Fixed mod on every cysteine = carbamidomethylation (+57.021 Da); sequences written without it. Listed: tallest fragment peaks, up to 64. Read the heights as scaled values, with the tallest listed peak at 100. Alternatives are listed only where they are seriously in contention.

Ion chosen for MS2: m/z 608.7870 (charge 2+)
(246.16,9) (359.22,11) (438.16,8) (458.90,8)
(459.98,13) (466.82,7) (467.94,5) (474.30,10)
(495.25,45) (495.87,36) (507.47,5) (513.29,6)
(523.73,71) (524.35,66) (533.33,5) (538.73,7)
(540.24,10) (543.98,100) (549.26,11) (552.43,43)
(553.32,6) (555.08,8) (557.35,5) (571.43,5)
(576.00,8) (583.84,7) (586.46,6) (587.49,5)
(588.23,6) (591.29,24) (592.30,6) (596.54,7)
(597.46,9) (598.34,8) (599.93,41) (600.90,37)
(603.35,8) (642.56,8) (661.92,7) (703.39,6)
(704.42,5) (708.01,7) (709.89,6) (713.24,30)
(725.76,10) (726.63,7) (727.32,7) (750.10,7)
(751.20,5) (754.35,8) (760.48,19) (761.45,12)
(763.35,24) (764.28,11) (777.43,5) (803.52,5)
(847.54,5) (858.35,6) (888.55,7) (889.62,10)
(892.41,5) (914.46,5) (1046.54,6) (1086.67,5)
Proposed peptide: LGGPECEDIAR - almost certain
Elemental formula: C49H81N15O19S | Calculated mass: 1215.5554 Da | Error: +3.3 ppm | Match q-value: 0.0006 | Organism: Chlamydomonas reinhardtii
Fragment assignments:
523.73 → y9++
495.25 → y8++
552.43 → y10++
599.93 → precursor-H2O++
763.35 → y6
359.22 → y3
764.28 → y6 13C
474.30 → y4
246.16 → y2
603.35 → y5
858.35 → b8
1046.54 → y9
892.41 → y7

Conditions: The analysed material came from Chlamydomonas reinhardtii. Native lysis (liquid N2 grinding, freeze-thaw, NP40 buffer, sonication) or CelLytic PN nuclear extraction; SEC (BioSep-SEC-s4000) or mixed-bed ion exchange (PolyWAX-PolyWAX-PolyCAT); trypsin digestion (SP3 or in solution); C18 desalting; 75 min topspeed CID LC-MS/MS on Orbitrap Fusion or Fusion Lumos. Sample conditions: run type: fraction series; strain: UTEX 2337 (cell wall-less); material: whole cells; extract: nuclear extract (CelLytic PN kit); method: size exclusion fractionation (BioSep-SEC-s4000), Orbitrap Fusion; fraction: 27. Proteins were subjected to digestion with trypsin. Expect fragment mass errors of up to 0.5 m/z.